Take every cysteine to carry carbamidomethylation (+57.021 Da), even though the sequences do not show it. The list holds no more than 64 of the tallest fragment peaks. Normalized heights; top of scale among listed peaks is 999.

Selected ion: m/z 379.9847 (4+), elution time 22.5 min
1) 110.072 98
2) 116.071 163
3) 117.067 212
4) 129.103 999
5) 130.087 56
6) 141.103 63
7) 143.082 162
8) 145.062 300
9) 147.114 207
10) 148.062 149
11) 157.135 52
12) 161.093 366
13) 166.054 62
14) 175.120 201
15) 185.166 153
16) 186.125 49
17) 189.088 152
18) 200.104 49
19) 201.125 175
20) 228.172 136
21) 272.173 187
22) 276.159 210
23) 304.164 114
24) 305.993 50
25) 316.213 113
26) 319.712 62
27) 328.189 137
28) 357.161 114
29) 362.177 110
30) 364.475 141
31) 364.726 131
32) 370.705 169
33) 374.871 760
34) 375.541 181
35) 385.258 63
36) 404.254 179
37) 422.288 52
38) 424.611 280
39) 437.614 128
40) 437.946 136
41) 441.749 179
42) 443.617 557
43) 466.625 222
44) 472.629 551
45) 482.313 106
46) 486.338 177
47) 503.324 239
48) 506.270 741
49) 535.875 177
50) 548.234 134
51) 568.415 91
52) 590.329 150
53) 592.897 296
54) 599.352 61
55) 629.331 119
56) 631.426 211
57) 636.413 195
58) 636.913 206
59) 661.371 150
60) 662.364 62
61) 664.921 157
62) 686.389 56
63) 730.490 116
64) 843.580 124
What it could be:
1. TSGSNVKIVKVKKE (near certain)
Modified residues: none
Error: +7.4 ppm
Intensity explained: 37%
Cleavages seen: 13 of 13
Organism: Homo sapiens
Precursor neutral mass: 1515.910 Da
Fragment ions:
| m/z | ion |
|---|---|
| 148.062 | y1 |
| 276.159 | y2 |
| 404.254 | y3 |
| 503.324 | y4 |
| 631.426 | y5 |
| 316.213 | y5^2+ |
| 730.490 | y6 |
| 843.580 | y7 |
| 422.288 | y7^2+ |
| 486.338 | y8^2+ |
| 535.875 | y9^2+ |
| 592.897 | y10^2+ |
| 636.413 | y11^2+ |
| 424.611 | y11^3+ |
| 664.921 | y12^2+ |
| 443.617 | y12^3+ |
| 472.629 | y13^3+ |
| 189.088 | b2 |
| 161.093 | a2 |
| 636.913 | y11^2+ 13C |

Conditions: The sample comes from Homo sapiens. These are HCD spectra.